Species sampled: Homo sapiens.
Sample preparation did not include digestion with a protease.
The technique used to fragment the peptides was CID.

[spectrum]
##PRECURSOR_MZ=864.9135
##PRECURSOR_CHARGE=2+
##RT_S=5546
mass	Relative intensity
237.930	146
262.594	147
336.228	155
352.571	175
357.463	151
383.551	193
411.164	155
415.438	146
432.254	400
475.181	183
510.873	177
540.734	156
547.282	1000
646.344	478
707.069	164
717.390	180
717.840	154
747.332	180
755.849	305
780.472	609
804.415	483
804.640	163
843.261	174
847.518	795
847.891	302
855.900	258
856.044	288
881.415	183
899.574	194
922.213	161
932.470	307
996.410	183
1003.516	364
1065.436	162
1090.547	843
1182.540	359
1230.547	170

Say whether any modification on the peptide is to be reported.
None to report.

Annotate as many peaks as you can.
y4 = 432.254, y5 = 547.282, y6 = 646.344, y7 = 717.390, b14-NH3²⁺ = 747.332, b14²⁺ = 755.849, y8 = 804.415, p-H2O²⁺ = 855.900, y9 = 932.470, y10 = 1003.516, y11 = 1090.547, b11 = 1182.540

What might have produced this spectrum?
{"VFDNYSAQSAVDGRTV": "99%"}

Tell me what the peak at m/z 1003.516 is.
Assignment for m/z 1003.516: y10, i.e. the last 10 residues (AQSAVDGRTV), charge 1+.

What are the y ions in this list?
y4, y5, y6, y7, y8, y9, y10 and y11.

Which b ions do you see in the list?
b11 and b14.

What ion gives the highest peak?
m/z 547.282 is identified as y5, representing the last 5 residues (DGRTV), charge 1+.